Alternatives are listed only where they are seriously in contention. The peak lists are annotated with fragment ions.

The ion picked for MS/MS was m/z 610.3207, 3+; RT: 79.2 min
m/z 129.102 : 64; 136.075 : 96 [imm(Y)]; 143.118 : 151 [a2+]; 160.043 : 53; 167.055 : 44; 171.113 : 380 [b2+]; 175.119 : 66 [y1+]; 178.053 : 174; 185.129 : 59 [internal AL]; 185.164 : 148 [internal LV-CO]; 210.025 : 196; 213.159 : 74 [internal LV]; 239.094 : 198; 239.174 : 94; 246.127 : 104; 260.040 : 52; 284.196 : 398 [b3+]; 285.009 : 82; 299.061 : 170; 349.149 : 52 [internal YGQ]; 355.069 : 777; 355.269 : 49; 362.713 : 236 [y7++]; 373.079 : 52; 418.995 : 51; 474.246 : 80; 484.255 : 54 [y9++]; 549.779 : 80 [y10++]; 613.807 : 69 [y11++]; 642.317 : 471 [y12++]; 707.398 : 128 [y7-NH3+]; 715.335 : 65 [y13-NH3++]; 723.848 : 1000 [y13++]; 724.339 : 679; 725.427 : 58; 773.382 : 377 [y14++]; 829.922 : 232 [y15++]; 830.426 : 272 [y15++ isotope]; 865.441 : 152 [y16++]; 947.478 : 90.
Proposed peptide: VALVYGQMNEPPGARAR - confident
Molecular formula: C79H129N25O23S | Calculated monoisotopic mass: 1827.9414 Da | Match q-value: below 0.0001 | Order not shown by the fragments: N9-E10, P11-A16

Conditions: The study covers Homo sapiens and Mus musculus. The protease used was trypsin. The spectra were recorded on Q Exactive.